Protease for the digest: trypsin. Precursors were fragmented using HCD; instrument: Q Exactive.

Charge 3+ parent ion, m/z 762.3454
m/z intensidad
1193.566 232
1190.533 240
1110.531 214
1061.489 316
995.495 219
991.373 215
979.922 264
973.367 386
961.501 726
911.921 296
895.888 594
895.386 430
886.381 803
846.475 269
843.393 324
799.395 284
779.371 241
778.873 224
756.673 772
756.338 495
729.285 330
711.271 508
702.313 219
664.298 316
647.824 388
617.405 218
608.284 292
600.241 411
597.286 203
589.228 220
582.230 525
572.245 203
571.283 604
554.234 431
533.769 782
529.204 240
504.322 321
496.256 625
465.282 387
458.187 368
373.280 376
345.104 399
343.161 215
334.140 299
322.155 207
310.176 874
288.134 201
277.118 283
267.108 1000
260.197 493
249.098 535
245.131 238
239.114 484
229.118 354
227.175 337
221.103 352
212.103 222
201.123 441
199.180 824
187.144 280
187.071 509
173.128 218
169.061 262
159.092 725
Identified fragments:
- int EH, 267.108
- y2, 310.176
- b15-H2O++, 886.381
- y8++, 533.769
- precursor-NH3+++, 756.673
- imm W, 159.092
- y3, 496.256
- b15++ M+1, 895.888
- int EH-H2O, 249.098
- b5-H2O, 582.230
- b2, 187.071
- b6-H2O, 711.271
- precursor-H2O+++, 756.338
- int EH-CO, 239.114
- int DI-CO, 201.123
- b15++, 895.386
- b5, 600.241
- y10++, 647.824
- b8-H2O, 973.367
- int DI, 229.118
- b6, 729.285
- y13++, 843.393
- b3, 334.140
- y14++, 911.921
- int FE, 277.118
- b2-H2O, 169.061
- y12++ M+1, 779.371
- int HEFD, 529.204
- y12++, 778.873
- b12++, 702.313
- y7, 995.495
- b8, 991.373
- a5, 572.245
Assignment: EGFEHEFDIDALRDDWYK
Match confidence: 99%
Modifications: none; Molecular formula: C104H141N25O34; Mass error: +3.1 ppm; Matched intensity: 59%; Backbone bonds with an ion: 11 of 17; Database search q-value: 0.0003; Observed mass: 2284.014 Da